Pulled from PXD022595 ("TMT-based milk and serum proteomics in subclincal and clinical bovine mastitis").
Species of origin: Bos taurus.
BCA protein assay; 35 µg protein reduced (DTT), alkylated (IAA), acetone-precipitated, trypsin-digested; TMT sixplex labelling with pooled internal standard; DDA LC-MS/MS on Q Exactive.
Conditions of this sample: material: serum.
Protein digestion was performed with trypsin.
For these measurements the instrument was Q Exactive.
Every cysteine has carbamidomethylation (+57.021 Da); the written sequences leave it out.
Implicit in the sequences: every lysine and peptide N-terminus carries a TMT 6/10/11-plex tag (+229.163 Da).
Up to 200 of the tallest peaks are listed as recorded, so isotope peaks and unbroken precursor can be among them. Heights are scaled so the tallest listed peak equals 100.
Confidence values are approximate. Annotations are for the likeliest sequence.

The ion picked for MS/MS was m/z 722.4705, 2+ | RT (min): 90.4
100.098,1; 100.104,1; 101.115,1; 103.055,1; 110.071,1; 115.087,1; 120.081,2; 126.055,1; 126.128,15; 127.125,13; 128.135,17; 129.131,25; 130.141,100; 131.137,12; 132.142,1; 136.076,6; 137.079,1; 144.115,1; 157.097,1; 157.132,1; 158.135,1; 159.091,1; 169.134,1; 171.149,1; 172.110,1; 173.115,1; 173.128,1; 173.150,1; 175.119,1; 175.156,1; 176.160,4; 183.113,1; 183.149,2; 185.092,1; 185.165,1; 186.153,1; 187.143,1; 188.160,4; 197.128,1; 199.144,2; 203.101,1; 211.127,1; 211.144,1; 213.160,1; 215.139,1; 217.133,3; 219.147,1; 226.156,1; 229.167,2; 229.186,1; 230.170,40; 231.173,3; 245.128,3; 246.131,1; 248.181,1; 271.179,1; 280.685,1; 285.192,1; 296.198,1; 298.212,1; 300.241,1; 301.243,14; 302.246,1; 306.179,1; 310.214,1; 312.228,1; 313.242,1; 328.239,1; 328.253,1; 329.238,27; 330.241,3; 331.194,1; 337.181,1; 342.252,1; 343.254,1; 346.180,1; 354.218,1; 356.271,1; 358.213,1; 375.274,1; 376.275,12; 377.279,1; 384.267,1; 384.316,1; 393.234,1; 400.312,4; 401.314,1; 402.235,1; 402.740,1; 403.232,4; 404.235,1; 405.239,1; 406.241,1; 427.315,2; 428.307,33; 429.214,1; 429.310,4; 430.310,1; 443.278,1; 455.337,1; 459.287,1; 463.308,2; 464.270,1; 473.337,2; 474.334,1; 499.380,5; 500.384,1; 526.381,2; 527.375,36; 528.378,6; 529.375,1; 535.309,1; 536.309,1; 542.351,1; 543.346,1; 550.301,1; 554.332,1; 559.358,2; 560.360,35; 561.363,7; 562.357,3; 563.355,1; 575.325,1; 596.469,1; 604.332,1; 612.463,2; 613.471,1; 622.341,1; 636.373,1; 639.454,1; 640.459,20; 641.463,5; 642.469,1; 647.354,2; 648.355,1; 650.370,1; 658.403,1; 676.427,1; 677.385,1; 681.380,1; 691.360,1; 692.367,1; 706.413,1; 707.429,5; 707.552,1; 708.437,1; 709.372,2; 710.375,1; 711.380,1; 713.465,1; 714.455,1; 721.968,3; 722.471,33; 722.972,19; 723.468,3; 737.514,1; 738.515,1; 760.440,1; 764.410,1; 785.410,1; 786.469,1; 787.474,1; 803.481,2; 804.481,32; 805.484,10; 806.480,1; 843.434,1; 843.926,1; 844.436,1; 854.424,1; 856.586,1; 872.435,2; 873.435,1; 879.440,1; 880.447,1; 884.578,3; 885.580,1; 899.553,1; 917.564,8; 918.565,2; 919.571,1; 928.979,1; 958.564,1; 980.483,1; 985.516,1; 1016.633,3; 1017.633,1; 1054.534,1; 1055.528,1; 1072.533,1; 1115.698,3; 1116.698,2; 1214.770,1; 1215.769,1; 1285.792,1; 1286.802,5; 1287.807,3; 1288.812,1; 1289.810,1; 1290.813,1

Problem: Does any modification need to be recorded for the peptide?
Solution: No modifications to list.

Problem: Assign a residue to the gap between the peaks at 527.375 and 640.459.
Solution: The gap amounts to 113.084; the matching residue is leucine or isoleucine (L/I) at residue mass 113.084.

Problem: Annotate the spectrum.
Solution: {"376.275": "y1 +K", "463.308": "y2 +S", "560.360": "y3 +P", "707.429": "y4 +F", "354.218": "y4^2+", "804.481": "y5 +P", "917.564": "y6 +L", "459.287": "y6^2+", "1016.633": "y7 +V", "1115.698": "y8 +V", "329.238": "b1 +V", "428.307": "b2 +V", "527.375": "b3 +V", "640.459": "b4 +L", "737.514": "b5 +P", "884.578": "b6 +F", "542.351": "y3-H2O", "786.469": "y5-H2O", "899.553": "y6-H2O", "301.243": "a1", "400.312": "a2", "499.380": "a3", "612.463": "a4", "856.586": "a6", "713.465": "prec-H2O^2+", "722.471": "prec^2+", "157.097": "int. PS-CO", "171.149": "int. VV-CO", "183.149": "int. LP-CO", "185.092": "int. PS", "185.165": "int. VL-CO", "199.144": "int. VV", "211.144": "int. LP", "213.160": "int. VL", "217.133": "int. PF-CO", "245.128": "int. PF", "310.214": "int. VLP", "312.228": "int. VVL", "358.213": "int. LPF", "429.214": "int. PFPS", "120.081": "F immonium", "230.170": "intact tag", "126.128": "tag reporter", "127.125": "tag reporter", "128.135": "tag reporter", "129.131": "tag reporter", "130.141": "tag reporter", "131.137": "tag reporter", "132.142": "tag reporter iso1", "231.173": "intact tag iso1", "246.131": "int. PF iso1", "302.246": "a1 iso1", "330.241": "b1 iso1", "377.279": "y1 iso1", "401.314": "a2 iso1", "429.310": "b2 iso1", "430.310": "b2 iso2", "500.384": "a3 iso1", "528.378": "b3 iso1", "561.363": "y3 iso1", "613.471": "a4 iso1", "641.463": "b4 iso1", "642.469": "b4 iso2", "708.437": "y4 iso1", "722.972": "prec^2+ iso1", "723.468": "prec^2+ iso2", "738.515": "b5 iso1", "787.474": "y5-H2O iso1", "805.484": "y5 iso1", "806.480": "y5 iso2", "885.580": "b6 iso1", "918.565": "y6 iso1", "919.571": "y6 iso2", "1017.633": "y7 iso1", "1116.698": "y8 iso1"}

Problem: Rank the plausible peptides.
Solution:
- VVVLPFPSK (prob. 99%)

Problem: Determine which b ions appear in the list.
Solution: b1, b2, b3, b4, b5 and b6.

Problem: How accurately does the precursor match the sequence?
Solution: Using the theoretical m/z of 722.4706, one obtains an error of -0.2 ppm.

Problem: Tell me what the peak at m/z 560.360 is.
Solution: It is y3 at m/z 560.360: the last 3 residues (PSK), charge 1+.